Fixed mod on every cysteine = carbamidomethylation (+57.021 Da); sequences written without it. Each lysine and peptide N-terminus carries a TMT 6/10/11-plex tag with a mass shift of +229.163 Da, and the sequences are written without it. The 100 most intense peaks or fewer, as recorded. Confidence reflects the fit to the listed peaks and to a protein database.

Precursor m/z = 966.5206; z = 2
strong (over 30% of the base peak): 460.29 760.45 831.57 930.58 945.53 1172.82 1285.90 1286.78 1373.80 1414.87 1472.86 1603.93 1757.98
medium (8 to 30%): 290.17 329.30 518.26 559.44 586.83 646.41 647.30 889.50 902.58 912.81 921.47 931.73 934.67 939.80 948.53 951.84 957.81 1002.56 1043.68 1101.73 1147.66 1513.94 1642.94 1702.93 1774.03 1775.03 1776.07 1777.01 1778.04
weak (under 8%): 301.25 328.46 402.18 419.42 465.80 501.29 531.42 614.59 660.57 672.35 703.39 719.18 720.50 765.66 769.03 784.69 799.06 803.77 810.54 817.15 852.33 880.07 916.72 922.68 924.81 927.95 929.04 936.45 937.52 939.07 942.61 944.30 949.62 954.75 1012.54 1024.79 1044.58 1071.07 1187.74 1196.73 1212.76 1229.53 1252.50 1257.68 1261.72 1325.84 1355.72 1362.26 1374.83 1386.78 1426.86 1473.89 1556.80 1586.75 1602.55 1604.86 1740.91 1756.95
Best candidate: VMVSGQVLELEVEDR
Estimated probability: 0.99
Modifications: only the fixed ones
Calculated monoisotopic mass: 1931.0237 Da
Precursor error: +1.5 ppm
Matched intensity: 67%
Protein: Centrosomal protein CCDC61 (CCDC61, Q9Y6R9)
Residues: 22-36
Organism: Homo sapiens
Explained peaks: y2 = 290.17; a1 = 301.25; b1 = 329.30; y3-NH3 = 402.18; b2 = 460.29; y4-NH3 = 501.29; y4 = 518.26; a3 = 531.42; b3 = 559.44; b4 = 646.41; b5 = 703.39; y6 = 760.45; b6 = 831.57; y7 = 889.50; a7 = 902.58; b7 = 930.58; b7 isotope = 931.73; precursor-H2O++ = 957.81; y8 = 1002.56; b8 = 1043.68; b8 isotope = 1044.58; y9 = 1101.73; b9 = 1172.82; y10-NH3 = 1212.76; b10 = 1285.90; y11 = 1286.78; y12-H2O = 1355.72; y12 = 1373.80; y12 isotope = 1374.83; b11 = 1414.87; y13 = 1472.86; y13 isotope = 1473.89; b12 = 1513.94; y14-NH3 = 1586.75; y14 = 1603.93; y14 isotope = 1604.86; b13 = 1642.94; b14-NH3 = 1740.91; b14 = 1757.98

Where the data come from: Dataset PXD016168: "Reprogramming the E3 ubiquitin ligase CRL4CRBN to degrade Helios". In terms of species, the sample is from Homo sapiens. Sample conditions: run type: fraction series; strain: Jurkat; material: cells; health: T-cell acute lymphoblastic leukemia cell line; time: 4 hours; tmt channels: vehicle (DMSO) x3, ALV1 1 µM, ALV2 1 µM; fraction: 11. Protease used: trypsin. MS instrument: Orbitrap Fusion Lumos | fragmentation: CID. Low-resolution MS/MS; allow 0.5 m/z on fragment masses.